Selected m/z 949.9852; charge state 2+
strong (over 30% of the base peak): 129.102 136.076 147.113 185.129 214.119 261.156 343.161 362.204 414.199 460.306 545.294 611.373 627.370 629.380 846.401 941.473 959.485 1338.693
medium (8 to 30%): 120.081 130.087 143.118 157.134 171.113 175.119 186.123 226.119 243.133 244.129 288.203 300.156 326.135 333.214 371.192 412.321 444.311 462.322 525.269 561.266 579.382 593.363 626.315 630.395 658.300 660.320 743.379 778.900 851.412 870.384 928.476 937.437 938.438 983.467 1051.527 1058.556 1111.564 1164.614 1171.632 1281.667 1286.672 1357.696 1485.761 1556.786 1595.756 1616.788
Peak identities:
ion	m/z
imm F	120.081
y1-18	129.102
y1-17	130.087
imm Y	136.076
internal-GL-28	143.118
y1	147.113
internal-GL	171.113
a2	186.123
b2	214.119
internal-LE	243.133
y2-17	244.129
y2	261.156
b3	343.161
y3	362.204
b4	414.199
y4	525.269
b5	561.266
y5	626.315
y13^2+	743.379
y14^2+	778.900
y7	870.384
p-17^2+	941.473
y8	983.467
y9	1111.564
y11	1281.667
y12	1338.693
y13	1485.761
y14	1556.786
Leading candidate: (+43.01)-GLEAFGGLKLEDTYTNK, probability 90%
Monoisotopic mass: 1897.9422 Da; Intensity explained: 48%; Organism: Homo sapiens; Observed mass: 1897.956 Da

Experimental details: In terms of species, the sample is from Homo sapiens. Sample details: material: liver tissue; method: LC-MS/MS, Q Exactive HF. The proteins had been digested by trypsin. Note that fragmentation was by HCD.